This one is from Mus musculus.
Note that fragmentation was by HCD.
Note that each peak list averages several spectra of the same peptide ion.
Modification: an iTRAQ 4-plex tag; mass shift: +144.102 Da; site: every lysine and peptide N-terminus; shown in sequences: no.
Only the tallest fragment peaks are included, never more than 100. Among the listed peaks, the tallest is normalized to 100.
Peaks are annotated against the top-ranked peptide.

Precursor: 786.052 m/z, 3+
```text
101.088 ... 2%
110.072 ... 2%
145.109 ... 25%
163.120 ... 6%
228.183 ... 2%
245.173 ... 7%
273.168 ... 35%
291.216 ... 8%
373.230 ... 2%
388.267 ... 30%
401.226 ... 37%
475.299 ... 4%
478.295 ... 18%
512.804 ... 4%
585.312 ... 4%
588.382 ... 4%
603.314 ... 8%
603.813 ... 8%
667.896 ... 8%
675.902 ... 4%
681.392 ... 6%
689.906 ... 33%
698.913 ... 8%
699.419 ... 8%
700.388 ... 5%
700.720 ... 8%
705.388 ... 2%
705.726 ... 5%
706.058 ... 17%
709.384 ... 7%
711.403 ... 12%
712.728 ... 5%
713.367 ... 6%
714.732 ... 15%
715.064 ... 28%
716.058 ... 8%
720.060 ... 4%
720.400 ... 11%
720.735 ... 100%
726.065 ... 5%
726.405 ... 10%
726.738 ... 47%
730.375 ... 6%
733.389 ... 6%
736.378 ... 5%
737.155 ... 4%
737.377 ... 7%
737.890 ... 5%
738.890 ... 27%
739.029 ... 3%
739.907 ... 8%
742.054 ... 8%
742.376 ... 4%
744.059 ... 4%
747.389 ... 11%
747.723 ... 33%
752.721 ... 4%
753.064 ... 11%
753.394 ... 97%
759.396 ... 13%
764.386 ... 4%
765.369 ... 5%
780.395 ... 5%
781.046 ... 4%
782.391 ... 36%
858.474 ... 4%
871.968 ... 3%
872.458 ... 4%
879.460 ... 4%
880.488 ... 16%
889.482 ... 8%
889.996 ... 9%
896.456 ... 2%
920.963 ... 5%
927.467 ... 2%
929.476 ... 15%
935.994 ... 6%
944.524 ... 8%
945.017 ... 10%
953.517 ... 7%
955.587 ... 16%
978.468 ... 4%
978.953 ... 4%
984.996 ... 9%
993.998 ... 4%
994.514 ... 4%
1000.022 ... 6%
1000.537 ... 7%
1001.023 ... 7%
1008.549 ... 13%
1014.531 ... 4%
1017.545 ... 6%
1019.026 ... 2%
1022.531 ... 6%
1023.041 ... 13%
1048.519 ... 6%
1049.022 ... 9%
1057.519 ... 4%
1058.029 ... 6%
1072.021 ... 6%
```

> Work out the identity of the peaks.
291.216 (y1+); 388.267 (y2+); 475.299 (y3+); 588.382 (y4+); 955.587 (y7+); 478.295 (y7++); 738.890 (y11++); 978.468 (y15++); 273.168 (b1+); 401.226 (b2+); 585.312 (b4+); 713.367 (b5+); 512.804 (y8-H3PO4++); 603.314 (y9-H2O++); 689.906 (y11-H3PO4++); 730.375 (y11-NH3++); 929.476 (y15-H3PO4++); 782.391 (b6-H3PO4+); 245.173 (a1+); 373.230 (a2+); 753.394 (p-H3PO4+++); 145.109 (intact tag); 603.813 (y9-H2O++ M+1); 978.953 (y15++ M+1)

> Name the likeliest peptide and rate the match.
QQPSQS(ph)PRTS(ph)PNRLSPK
P(correct): 95%

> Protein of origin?
Zinc phosphodiesterase ELAC protein 2 (Elac2, Q80Y81), residues 186 to 202.

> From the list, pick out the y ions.
y1, y2, y3, y4, y7, y11 and y15.